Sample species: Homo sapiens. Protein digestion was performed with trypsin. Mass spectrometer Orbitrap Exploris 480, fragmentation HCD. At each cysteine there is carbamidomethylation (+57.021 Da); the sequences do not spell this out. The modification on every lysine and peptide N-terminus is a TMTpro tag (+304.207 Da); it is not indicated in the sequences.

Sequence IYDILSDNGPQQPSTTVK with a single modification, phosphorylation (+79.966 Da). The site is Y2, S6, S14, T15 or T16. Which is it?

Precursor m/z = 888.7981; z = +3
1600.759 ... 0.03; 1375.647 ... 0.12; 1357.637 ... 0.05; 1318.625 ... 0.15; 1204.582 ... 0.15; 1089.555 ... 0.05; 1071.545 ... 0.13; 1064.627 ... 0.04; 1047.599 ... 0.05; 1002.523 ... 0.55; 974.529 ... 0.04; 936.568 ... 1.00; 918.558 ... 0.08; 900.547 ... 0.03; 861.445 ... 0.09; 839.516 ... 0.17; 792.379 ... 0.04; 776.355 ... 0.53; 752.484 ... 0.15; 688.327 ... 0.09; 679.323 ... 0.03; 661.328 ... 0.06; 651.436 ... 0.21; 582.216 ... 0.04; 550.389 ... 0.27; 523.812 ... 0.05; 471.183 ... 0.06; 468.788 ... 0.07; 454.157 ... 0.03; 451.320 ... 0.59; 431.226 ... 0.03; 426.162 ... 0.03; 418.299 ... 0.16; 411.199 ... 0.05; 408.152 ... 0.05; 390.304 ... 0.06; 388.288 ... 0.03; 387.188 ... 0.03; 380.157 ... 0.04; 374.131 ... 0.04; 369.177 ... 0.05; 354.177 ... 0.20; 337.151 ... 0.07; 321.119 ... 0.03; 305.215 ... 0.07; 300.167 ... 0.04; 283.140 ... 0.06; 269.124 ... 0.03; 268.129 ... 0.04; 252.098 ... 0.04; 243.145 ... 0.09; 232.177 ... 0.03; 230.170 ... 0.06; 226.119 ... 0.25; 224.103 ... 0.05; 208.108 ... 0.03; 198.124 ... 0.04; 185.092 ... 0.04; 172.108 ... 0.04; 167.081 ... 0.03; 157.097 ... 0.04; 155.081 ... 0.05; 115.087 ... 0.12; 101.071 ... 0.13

Assigned site Y2: IY(ph)DILSDNGPQQPSTTVK. b2 at 661.328, b3 at 776.355 and b5 at 1002.523 can be explained by Y2 but not by S6. b3 at 776.355, y6 at 936.568 and b5 at 1002.523 will fit Y2 but will not fit S14. When tested against b3 at 776.355, y6 at 936.568 and b5 at 1002.523, the placement at Y2 holds and the placement at T15 does not.

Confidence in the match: 99%
What each peak is: 936.568 is y6; 451.320 is y1; 1002.523 is b5; 776.355 is b3; 550.389 is y2; 226.119 is internal-PQ; 651.436 is y3; 354.177 is internal-PQQ; 839.516 is y5; 418.299 is b1; 1204.582 is b7; 752.484 is y4; 1318.625 is b8; 101.071 is Imm-Q; 1071.545 is b6-H2O; 1375.647 is b9; 918.558 is y6-H2O; 468.788 is y6(2+); 305.215 is whole tag; 283.140 is internal-GPQ; 661.328 is b2; 390.304 is a1; 1047.599 is y7-NH3; 1089.555 is b6; 523.812 is y7-H2O(2+); 155.081 is internal-GP; 1357.637 is b9-H2O; 411.199 is internal-GPQQ; 157.097 is internal-PS-CO; 185.092 is internal-PS; 198.124 is internal-PQ-CO; 974.529 is a5; 374.131 is internal-SDNG; 1064.627 is y7; 167.081 is internal-PS-H2O; 1600.759 is b11; 269.124 is internal-NGP; 387.188 is internal-PSTT